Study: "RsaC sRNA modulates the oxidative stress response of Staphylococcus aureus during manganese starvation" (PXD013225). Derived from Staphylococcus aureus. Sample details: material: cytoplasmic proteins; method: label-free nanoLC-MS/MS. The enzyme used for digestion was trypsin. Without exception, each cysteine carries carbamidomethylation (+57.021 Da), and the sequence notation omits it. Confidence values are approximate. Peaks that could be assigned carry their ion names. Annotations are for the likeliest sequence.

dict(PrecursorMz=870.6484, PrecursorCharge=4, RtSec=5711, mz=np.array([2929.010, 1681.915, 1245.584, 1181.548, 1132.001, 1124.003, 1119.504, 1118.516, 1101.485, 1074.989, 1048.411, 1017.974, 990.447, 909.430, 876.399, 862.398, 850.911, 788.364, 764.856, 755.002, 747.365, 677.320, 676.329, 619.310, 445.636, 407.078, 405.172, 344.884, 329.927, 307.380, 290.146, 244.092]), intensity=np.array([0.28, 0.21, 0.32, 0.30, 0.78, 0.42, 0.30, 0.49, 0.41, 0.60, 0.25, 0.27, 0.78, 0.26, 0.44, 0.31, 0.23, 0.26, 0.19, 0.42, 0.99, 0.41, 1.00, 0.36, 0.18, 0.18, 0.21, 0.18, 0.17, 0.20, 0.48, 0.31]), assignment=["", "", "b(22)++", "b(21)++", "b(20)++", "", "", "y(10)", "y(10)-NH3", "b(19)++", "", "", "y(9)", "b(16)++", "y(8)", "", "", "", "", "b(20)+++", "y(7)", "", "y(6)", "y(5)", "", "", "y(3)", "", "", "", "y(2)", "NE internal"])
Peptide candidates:
1. DLATNHNKQVHNESQTSEDNVQNEAGTIDDR (90%)
Molecular formula: C138H219N47O59; Calculated monoisotopic mass: 3478.5581 Da; Error: +1.8 ppm; Cleavages seen: 11 of 30; Neutral mass: 3478.564 Da; Residues whose order the peaks leave open: D1-T16, S17-D19, T27-I28, D30-R31